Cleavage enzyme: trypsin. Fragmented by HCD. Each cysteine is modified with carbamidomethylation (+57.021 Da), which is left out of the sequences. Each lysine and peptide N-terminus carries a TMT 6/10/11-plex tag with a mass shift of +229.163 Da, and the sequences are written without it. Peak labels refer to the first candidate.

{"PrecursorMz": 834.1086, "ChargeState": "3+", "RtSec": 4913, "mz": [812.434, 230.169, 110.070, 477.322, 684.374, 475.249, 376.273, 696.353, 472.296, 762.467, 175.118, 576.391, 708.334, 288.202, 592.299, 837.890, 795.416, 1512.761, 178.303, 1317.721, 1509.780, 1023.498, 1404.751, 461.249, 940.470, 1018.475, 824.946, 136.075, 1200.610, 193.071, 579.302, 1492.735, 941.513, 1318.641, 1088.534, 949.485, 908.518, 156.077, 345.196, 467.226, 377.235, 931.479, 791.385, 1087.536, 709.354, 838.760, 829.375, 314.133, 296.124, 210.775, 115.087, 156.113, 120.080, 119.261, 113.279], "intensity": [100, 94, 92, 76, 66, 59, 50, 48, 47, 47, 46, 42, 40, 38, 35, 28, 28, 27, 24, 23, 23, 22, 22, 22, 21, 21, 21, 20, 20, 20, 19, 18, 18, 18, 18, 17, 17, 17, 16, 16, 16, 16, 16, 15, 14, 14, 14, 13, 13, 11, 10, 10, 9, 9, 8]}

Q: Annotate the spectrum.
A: 376.273 y1, 477.322 y2, 576.391 y3, 762.467 y4, 1317.721 y9, 1404.751 y10, 472.296 b2, 684.374 b4, 812.434 b5, 949.485 b6, 475.249 b6^2+, 592.299 b8^2+, 931.479 b6-H2O, 296.124 internal PSE-H2O, 314.133 internal PSE, 110.070 imm(H), 120.080 imm(F), 230.169 intact tag

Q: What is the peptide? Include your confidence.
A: ELPDQHFSPSELEWVTK
Match confidence: 99%

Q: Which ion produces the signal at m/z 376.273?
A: m/z 376.273 is assigned as y1, that is, the last residue (K), charge 1+.

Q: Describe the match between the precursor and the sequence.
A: The error is -0.5 ppm relative to the theoretical m/z of 834.1090.